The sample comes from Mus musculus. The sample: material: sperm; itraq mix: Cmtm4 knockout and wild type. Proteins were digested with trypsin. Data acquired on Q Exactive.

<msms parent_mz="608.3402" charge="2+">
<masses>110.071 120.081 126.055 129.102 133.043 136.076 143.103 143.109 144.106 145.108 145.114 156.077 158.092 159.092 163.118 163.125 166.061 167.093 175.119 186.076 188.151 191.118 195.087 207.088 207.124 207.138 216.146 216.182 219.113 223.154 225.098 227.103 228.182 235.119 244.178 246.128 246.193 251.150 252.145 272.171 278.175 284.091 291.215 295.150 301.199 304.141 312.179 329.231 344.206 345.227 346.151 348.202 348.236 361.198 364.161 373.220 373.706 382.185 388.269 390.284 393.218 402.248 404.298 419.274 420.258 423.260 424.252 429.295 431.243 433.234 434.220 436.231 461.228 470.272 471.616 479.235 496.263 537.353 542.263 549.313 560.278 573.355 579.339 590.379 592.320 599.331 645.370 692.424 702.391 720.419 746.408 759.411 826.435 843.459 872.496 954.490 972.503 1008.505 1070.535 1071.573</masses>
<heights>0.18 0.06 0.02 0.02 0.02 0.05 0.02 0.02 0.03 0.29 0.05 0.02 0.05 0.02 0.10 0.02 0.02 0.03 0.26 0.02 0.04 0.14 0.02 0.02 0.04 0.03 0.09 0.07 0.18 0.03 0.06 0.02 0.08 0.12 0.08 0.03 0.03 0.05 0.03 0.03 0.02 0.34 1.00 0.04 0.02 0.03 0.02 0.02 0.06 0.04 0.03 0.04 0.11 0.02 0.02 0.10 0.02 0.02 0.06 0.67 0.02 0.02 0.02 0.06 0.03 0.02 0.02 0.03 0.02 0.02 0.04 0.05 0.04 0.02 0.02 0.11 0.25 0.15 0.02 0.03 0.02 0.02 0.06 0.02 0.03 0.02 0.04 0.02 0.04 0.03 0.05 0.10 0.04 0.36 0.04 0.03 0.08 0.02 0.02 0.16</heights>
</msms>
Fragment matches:
175.12 → y1
312.18 → y2
496.26 → y4
746.41 → y6
373.71 → y6(2+)
843.46 → y7
972.50 → y8
244.18 → b1
373.22 → b2
470.27 → b3
720.42 → b5
158.09 → y1-NH3
295.15 → y2-NH3
382.19 → y3-NH3
479.24 → y4-NH3
592.32 → y5-NH3
826.44 → y7-NH3
954.49 → y8-H2O
216.18 → a1
345.23 → a2
692.42 → a5
599.33 → parent-H2O(2+)
346.15 → int. EPH-H2O
348.20 → int. PHL
364.16 → int. EPH
110.07 → immonium H
145.11 → intact tag
Top candidate: [+144.1021]-VEPHLPSHR
Conf.: secure, 99%
Also possible: none close
PTMs: an iTRAQ 4-plex tag on the N-terminus
Molecular formula: C51[13C]3H86N17[15N]O14
Calculated mass: 1214.6642 Da
Error: +1.4 ppm
Cleavages seen: 6 of 8
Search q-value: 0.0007
Precursor neutral mass: 1214.666 Da
Stretches of unproven order: H4-L5, P6-S7